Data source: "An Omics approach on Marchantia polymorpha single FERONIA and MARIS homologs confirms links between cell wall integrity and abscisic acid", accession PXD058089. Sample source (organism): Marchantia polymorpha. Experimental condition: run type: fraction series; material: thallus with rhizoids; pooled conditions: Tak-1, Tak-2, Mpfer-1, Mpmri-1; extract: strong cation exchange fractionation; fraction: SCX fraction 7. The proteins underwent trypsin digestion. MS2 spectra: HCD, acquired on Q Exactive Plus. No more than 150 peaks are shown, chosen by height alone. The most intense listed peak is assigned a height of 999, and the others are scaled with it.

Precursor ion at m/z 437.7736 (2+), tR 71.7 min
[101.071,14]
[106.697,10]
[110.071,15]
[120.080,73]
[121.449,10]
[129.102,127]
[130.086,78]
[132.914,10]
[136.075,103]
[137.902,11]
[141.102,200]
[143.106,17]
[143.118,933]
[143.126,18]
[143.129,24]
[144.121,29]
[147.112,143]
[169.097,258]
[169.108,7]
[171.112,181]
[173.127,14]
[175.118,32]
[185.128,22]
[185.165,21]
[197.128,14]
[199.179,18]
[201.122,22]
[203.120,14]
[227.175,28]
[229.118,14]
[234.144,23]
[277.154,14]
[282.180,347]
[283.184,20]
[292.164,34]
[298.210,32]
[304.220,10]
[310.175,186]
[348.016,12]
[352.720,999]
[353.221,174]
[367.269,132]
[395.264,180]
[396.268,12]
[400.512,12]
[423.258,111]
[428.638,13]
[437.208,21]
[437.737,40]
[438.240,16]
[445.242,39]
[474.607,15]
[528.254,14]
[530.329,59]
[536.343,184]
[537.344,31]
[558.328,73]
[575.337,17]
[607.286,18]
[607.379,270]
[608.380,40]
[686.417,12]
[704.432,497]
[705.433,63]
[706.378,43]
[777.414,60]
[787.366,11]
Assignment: GLPALIYK (confidence 99%)
Mods: none | Molecular formula: C43H71N9O10 | Share of listed intensity explained: 86% | Cleavages seen: 6 of 7 | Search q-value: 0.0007 | Order taken from the database: G1-L2
Fragment ions:
147.112 y1+
310.175 y2+
423.258 y3+
536.343 y4+
607.379 y5+
704.432 y6+
352.720 y6++
171.112 b2+
129.102 y1-H2O+
130.086 y1-NH3+
292.164 y2-H2O+
143.118 a2+
141.102 PA-CO internal
169.097 PA internal
185.128 AL internal
199.179 LI-CO internal
227.175 LI internal
277.154 IY internal
282.180 LPA internal
298.210 ALI internal
395.264 LPAL internal
558.328 PALIY internal
136.075 immonium Y
144.121 a2+ 13C
283.184 LPA internal 13C
353.221 y6++ 13C
396.268 LPAL internal 13C
537.344 y4+ 13C
608.380 y5+ 13C
705.433 y6+ 13C